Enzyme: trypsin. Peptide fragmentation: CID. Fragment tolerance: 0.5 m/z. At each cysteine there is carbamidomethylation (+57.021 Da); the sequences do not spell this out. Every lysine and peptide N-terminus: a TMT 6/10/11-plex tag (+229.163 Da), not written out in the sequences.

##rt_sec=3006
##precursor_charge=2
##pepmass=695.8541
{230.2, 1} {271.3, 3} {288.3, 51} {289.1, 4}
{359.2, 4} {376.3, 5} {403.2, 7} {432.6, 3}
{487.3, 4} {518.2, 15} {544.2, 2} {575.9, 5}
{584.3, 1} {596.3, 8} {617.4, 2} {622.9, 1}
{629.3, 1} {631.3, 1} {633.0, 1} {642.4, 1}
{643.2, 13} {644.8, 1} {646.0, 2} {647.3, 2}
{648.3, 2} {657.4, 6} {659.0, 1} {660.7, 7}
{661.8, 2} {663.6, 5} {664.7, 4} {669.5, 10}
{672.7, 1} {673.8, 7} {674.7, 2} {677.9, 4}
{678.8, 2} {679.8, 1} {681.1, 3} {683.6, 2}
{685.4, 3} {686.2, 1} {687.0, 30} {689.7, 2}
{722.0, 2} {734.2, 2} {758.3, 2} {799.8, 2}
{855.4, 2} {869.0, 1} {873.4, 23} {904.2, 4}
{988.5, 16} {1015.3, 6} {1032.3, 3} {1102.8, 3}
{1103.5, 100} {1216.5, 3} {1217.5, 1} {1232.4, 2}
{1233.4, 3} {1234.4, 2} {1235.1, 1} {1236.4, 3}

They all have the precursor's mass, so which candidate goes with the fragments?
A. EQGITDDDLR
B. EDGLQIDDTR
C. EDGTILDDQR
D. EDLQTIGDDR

Answer: A (EQGITDDDLR). Number of matched b and y ions: 16 for A, 4 for B, 4 for C and 4 for D.

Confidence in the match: 99%
Fragment matches: 271.3 [y2-NH3] | 288.3 [y2] | 359.2 [b1] | 403.2 [y3] | 487.3 [b2] | 518.2 [y4] | 657.4 [b4] | 687.0 [parent-H2O 2+] | 873.4 [b6] | 988.5 [b7] | 1103.5 [b8] | 1216.5 [b9] | 1217.5 [b9 isotope]